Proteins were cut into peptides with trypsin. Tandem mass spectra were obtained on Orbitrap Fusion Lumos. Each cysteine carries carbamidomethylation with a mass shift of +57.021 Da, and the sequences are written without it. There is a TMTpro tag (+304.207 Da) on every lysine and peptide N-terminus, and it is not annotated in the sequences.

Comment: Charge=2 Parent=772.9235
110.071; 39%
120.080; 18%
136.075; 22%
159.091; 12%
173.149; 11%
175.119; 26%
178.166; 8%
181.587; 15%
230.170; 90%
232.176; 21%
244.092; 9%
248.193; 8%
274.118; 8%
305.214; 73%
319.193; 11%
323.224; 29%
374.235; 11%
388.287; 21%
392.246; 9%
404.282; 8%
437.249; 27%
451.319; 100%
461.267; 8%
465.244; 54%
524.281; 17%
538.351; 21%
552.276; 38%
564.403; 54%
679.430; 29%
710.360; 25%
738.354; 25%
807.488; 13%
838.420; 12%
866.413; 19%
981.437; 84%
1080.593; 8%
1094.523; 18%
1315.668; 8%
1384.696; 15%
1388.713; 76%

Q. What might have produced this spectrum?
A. CSWQDLK
Match confidence: 99%

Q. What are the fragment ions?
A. 451.319 y1+; 564.403 y2+; 679.430 y3+; 807.488 y4+; 1080.593 y6+; 465.244 b1+; 552.276 b2+; 738.354 b3+; 866.413 b4+; 981.437 b5+; 1094.523 b6+; 437.249 a1+; 524.281 a2+; 710.360 a3+; 838.420 a4+; 244.092 int QD; 274.118 int SW; 159.091 imm(W); 305.214 whole tag

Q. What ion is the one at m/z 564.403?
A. m/z 564.403 is labelled y2+, which refers to the last 2 residues (LK), charge 1+.

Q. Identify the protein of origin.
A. Serine/arginine-rich splicing factor 4 (Srsf4, Q8VE97), residues 115 to 121 (shared; other genes: 1).